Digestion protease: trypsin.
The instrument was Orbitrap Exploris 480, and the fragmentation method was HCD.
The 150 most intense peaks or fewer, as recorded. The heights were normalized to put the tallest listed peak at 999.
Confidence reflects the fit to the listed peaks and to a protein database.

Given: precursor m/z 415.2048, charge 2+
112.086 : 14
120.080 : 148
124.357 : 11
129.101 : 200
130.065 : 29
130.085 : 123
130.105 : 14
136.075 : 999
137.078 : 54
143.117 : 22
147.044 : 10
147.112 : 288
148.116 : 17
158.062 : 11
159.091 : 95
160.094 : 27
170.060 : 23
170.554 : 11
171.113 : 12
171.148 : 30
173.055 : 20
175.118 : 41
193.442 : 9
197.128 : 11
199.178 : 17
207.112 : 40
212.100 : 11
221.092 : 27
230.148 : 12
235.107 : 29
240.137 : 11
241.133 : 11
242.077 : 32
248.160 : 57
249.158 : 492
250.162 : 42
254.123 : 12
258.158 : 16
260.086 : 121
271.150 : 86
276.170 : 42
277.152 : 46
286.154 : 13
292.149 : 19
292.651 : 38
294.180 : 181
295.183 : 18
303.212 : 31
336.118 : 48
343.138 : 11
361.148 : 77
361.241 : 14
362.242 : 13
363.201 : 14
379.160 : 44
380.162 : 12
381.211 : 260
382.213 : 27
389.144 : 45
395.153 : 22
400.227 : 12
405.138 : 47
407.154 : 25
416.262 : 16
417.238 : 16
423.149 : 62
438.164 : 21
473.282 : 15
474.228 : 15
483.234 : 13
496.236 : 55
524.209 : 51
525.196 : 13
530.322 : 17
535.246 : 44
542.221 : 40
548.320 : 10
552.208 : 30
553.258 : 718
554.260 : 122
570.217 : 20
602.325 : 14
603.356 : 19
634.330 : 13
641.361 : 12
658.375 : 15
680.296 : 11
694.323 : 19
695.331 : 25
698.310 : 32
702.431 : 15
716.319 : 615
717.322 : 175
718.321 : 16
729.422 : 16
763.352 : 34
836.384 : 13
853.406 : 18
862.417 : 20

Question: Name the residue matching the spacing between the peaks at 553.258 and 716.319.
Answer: The distance between the peaks is 163.061, which fits the residue mass of tyrosine (Y), 163.063.

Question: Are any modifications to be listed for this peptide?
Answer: None.

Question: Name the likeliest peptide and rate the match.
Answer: LYGDSFK [confident]

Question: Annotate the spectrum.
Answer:
* 120.080 = immonium F
* 129.101 = y1-H2O
* 130.085 = y1-NH3
* 130.105 = y1-H2O iso1
* 136.075 = immonium Y
* 137.078 = immonium Y iso1
* 147.112 = y1
* 148.116 = y1 iso1
* 173.055 = internal GD
* 207.112 = internal SF-CO
* 221.092 = internal YG
* 235.107 = internal SF
* 242.077 = internal GDS-H2O
* 249.158 = a2
* 250.162 = a2 iso1
* 260.086 = internal GDS
* 276.170 = y2-H2O
* 277.152 = b2
* 294.180 = y2
* 295.183 = y2 iso1
* 336.118 = internal YGD
* 363.201 = y3-H2O
* 381.211 = y3
* 382.213 = y3 iso1
* 407.154 = internal GDSF
* 423.149 = internal YGDS
* 496.236 = y4
* 535.246 = y5-H2O
* 553.258 = y5
* 554.260 = y5 iso1
* 698.310 = y6-H2O
* 716.319 = y6
* 717.322 = y6 iso1
* 718.321 = y6 iso2

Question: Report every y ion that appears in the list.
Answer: y1, y2, y3, y4, y5 and y6.

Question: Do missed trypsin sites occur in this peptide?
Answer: Count: 0.

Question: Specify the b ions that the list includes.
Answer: b2.